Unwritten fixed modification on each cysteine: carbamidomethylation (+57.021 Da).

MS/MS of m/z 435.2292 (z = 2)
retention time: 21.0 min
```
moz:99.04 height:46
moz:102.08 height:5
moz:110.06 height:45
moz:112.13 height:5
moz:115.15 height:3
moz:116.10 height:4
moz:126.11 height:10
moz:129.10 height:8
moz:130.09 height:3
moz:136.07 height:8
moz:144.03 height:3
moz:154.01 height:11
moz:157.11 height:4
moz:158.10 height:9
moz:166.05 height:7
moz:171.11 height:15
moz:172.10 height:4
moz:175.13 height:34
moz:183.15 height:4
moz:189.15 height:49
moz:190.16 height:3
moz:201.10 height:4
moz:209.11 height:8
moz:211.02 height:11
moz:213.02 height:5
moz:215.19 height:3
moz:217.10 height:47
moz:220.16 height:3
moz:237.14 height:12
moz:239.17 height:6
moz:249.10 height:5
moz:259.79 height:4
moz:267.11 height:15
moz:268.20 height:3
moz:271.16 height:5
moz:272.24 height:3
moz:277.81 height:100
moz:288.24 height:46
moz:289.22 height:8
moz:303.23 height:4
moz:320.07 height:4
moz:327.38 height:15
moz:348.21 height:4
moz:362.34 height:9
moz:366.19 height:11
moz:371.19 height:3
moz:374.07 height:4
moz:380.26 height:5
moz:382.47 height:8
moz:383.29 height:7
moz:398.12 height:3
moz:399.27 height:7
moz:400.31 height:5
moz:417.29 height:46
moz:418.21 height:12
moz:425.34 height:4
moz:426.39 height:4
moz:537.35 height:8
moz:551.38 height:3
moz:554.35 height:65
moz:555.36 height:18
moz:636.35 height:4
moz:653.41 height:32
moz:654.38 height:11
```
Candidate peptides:
1. SEVHELR (secure)
Chemical formula: C36H60N12O13; Theoretical neutral mass: 868.4403 Da; Precursor mass error: +4.1 ppm; Explained intensity: 64%; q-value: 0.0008; Protein match: C2 domain-containing protein (Tb04.29M18.770, Q583I5); Neutral mass: 868.444 Da; Order not shown by the fragments: S1-E2
Interpreted peaks: 110.06 immonium H, 157.11 y1-H2O, 158.10 y1-NH3, 175.13 y1, 189.15 a2, 217.10 b2, 277.81 y4^2+, 288.24 y2, 327.38 y5^2+, 399.27 y3-H2O, 417.29 y3, 418.21 y3 isotope, 537.35 y4-NH3, 554.35 y4, 555.36 y4 isotope, 636.35 y5-NH3, 653.41 y5, 654.38 y5 isotope

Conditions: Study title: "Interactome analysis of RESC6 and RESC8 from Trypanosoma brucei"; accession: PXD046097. Organism: Trypanosoma brucei. Recorded for this sample: strain: procyclic form 29-13; material: mitochondrial extract; extract: streptavidin pulldown of biotinylated proteins; genotype: RESC8-TurboID, RESC14 RNAi. Proteins were proteolysed with trypsin. The instrument was Orbitrap Fusion Lumos, and the fragmentation method was HCD. MS2 resolution: low (0.5 m/z tolerance).